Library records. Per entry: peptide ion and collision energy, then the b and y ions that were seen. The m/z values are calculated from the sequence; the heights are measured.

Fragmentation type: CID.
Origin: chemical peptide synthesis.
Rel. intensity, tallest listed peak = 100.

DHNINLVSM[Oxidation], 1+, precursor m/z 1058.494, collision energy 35
806.408 (100) y7
806.416 (100) b7
707.347 (38) b6
893.448 (37) b8
594.263 (10) b5
480.220 (9) b4
943.467 (6) y8
367.136 (5) b3
579.281 (4) y5
692.365 (3) y6
352.154 (1) y3
465.238 (1) y4

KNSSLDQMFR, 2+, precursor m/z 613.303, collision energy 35
581.286 (100) y4
1097.504 (96) y9
983.461 (57) y8
645.320 (38) b6
696.313 (24) y5
896.429 (20) y7
809.397 (17) y6
453.228 (8) y3
1051.488 (7) b9
243.145 (6) b2
322.187 (5) y2
530.293 (5) b5
549.256 (5) y9++
904.419 (4) b8
773.379 (3) b7
492.234 (3) y8++
417.209 (3) b4
330.177 (2) b3
175.119 (2) y1
323.164 (1) b6++
387.193 (1) b7++
448.718 (1) y7++
405.202 (1) y6++

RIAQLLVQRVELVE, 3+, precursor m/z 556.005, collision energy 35
759.978 (100) b13++
710.443 (42) b12++
653.901 (13) b11++
589.380 (8) b10++
247.129 (4) y2
360.213 (3) y3
539.846 (2) b9++
489.255 (2) y4
397.766 (1) b7++
582.372 (1) b5
436.745 (1) y7++
695.456 (1) b6
348.232 (1) b6++
872.484 (1) y7
588.324 (1) y5
461.795 (1) b8++
971.552 (1) y8
744.425 (1) y6
542.822 (1) y9++
469.288 (1) b4
486.280 (1) y8++
755.454 (1) y13++
291.690 (1) b5++
794.525 (1) b7
663.393 (1) y11++
599.364 (1) y10++
341.230 (1) b3
922.583 (1) b8
372.716 (1) y6++
235.148 (1) b4++
1084.636 (1) y9
171.118 (1) b3++

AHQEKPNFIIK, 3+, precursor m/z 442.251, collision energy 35
209.103 (100) b2
558.824 (65) y9++
589.819 (59) b10++
366.226 (34) y6++
731.445 (31) y6
337.162 (15) b3
147.113 (15) y1
466.204 (14) b4
476.735 (12) b8++
594.299 (10) b5
627.354 (10) y10++
494.795 (10) y8++
520.349 (8) y4
260.197 (7) y2
634.392 (4) y5
373.281 (4) y3
859.540 (4) y7
952.464 (3) b8
1065.548 (3) b9
805.395 (1) b7
297.653 (1) b5++
233.606 (1) b4++
988.583 (1) y8
691.352 (1) b6
169.085 (1) b3++
187.144 (1) y3++
317.700 (1) y5++

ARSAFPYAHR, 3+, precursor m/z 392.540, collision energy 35
322.169 (100) y5++
533.283 (73) b5
383.215 (65) y3
315.672 (51) b6++
546.278 (29) y4
386.215 (26) b4
643.331 (19) y5
312.178 (12) y2
432.722 (6) b8++
175.119 (4) y1
501.251 (3) b9++
793.399 (2) b7
267.145 (2) b5++
192.111 (2) y3++
474.738 (1) y8++
315.178 (1) b3
156.593 (1) y2++
864.436 (1) b8
228.146 (1) b2
273.643 (1) y4++
397.203 (1) b7++
630.336 (1) b6
431.222 (1) y7++
552.789 (1) y9++
158.092 (1) b3++
193.611 (1) b4++
790.399 (1) y6
861.437 (1) y7